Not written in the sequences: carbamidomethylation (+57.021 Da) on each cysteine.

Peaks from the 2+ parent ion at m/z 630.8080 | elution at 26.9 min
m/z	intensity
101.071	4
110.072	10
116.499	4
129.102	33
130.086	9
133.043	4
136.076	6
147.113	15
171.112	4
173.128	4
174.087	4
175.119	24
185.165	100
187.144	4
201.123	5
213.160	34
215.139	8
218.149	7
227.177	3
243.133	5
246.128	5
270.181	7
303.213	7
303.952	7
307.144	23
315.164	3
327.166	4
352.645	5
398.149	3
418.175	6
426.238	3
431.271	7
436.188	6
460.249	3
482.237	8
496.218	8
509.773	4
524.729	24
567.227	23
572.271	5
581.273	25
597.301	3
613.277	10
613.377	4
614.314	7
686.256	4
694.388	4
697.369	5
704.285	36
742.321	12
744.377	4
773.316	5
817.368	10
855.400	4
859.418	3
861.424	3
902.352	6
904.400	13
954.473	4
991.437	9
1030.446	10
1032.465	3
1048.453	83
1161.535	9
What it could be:
1. VLGSSIHMECK, confident
Mods: only the fixed ones
Precursor mass error: +1.0 ppm
Explained intensity: 74%
Bonds covered: 10 of 10
Protein match: Titin (Ttn, A2ASS6)
Protein's organism: Mus musculus
Labelled peaks: y1 147.113, y2 307.144, y3 436.188, y4 567.227, y5 704.285, y5^2+ 352.645, y6 817.368, y7 904.400, y8 991.437, y8^2+ 496.218, y9 1048.453, y9^2+ 524.729, y10 1161.535, y10^2+ 581.273, b2 213.160, b3 270.181, b7 694.388, b9 954.473, y1-18 129.102, y1-17 130.086, y3-18 418.175, y9-18 1030.446, y10-18^2+ 572.271, b5-18 426.238, a2 185.165, int. LG 171.112, int. SI-28 173.128, int. SI 201.123, int. HME 398.149, H immonium 110.072, C(cam) immonium 133.043

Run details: The analysed material came from Mus musculus. Digestion of the proteins employed trypsin. Fragmentation: HCD; instrument: Q Exactive HF.